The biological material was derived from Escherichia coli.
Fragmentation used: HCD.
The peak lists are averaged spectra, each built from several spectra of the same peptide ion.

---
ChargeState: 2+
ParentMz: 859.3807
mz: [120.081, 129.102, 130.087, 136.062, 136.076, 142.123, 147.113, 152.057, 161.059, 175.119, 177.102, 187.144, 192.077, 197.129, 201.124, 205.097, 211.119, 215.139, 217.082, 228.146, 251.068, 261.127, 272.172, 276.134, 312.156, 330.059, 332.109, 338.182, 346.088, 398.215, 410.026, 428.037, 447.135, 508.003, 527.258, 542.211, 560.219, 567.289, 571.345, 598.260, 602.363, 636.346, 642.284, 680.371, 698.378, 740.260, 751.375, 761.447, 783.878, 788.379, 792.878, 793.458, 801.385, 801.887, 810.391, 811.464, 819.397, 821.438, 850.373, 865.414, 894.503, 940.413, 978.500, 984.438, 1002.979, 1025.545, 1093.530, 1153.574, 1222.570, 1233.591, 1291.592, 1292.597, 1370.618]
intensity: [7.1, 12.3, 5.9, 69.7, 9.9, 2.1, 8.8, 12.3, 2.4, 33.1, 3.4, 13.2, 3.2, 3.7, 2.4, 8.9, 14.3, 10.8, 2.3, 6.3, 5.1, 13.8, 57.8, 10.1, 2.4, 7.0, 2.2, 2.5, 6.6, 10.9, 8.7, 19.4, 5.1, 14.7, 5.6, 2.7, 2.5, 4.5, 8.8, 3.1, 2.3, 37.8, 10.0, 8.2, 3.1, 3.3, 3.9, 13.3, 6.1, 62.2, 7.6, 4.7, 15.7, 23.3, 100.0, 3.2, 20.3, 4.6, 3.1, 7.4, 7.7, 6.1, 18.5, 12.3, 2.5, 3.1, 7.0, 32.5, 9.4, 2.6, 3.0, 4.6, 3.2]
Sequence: ARTS(ph)EDINDALNYR
Match confidence: 0.80
Competing matches: ART(ph)SEDINDALNYR, 0.15
Protein's organism: Escherichia coli
Peak labels (first sequence): 175.119 y1, 338.182 y2, 636.346 y5, 751.375 y6, 865.414 y7, 978.500 y8, 1093.530 y9, 1222.570 y10, 228.146 b2, 740.260 b6, 1291.592 y11-H3PO4, 211.119 b2-NH3, 398.215 b4-H3PO4, 527.258 b5-H3PO4, 642.284 b6-H3PO4, 984.438 b9-H3PO4, 810.391 precursor-H3PO4²⁺, 850.373 precursor-H2O²⁺, 136.076 imm. Y, 1292.597 y11-H3PO4 isotope